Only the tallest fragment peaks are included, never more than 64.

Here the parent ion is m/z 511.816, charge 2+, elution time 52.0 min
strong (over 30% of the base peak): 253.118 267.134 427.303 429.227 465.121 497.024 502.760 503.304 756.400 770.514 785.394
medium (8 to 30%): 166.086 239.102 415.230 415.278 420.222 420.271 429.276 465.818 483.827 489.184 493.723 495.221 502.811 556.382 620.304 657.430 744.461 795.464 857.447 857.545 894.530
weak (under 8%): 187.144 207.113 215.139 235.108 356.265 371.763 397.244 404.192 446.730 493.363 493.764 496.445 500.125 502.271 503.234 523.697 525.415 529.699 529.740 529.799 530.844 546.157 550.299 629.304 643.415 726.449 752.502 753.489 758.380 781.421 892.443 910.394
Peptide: KVKSLTISF
ID confidence: 99%
Not ruled out: none
PTMs: none | Calculated monoisotopic mass: 1021.6172 Da | Matched intensity: 33% | Bond coverage: 7 of 8 | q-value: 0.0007 | Organism: Homo sapiens | Observed mass: 1021.617 Da | Residues whose order the peaks leave open: S4-L5
Peak labels: 166.086 [y1]; 253.118 [y2]; 795.464 [y7]; 894.530 [y8]; 356.265 [b3]; 556.382 [b5]; 657.430 [b6]; 770.514 [b7]; 857.545 [b8]; 429.276 [b8++]; 235.108 [y2-H2O]; 752.502 [b7-H2O]; 753.489 [b7-NH3]; 420.271 [b8-H2O++]; 502.811 [precursor-H2O++]; 503.304 [precursor-NH3++]

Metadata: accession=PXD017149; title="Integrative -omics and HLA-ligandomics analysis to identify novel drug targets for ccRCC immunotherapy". Source species: Homo sapiens. Recorded for this sample: material: kidney tumor tissue; clinical group: clear cell renal cell carcinoma. Enzyme field: none; sample not digested. The instrument in this experiment was LTQ Orbitrap; ions were fragmented by CID.